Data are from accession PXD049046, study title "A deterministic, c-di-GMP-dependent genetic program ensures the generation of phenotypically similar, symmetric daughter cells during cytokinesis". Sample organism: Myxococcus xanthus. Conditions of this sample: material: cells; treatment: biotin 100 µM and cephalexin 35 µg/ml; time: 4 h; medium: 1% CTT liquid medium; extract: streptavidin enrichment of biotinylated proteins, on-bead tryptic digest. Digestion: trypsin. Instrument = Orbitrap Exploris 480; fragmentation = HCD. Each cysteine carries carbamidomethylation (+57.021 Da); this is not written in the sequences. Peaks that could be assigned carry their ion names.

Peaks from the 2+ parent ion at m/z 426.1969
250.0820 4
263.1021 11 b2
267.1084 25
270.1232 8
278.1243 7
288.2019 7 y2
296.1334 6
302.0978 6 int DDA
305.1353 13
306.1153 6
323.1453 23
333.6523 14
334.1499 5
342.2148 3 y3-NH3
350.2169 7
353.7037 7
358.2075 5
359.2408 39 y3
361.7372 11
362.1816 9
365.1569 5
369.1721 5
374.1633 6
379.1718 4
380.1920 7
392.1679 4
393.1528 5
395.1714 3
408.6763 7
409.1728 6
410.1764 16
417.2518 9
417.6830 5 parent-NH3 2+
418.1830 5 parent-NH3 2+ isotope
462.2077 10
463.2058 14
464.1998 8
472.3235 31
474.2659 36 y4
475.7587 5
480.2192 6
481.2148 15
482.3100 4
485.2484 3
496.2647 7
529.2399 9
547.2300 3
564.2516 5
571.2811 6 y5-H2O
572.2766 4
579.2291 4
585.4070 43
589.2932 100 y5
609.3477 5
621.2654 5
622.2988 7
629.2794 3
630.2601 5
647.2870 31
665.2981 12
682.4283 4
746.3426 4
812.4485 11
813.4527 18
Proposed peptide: DFDDAIR - very strong, 98%
Mods: none
Formula: C36H54N10O14
Monoisotopic mass: 850.3821 Da
Share of listed intensity explained: 30%
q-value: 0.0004
Precursor neutral mass: 850.379 Da
Order taken from the database: D1-F2, I6-R7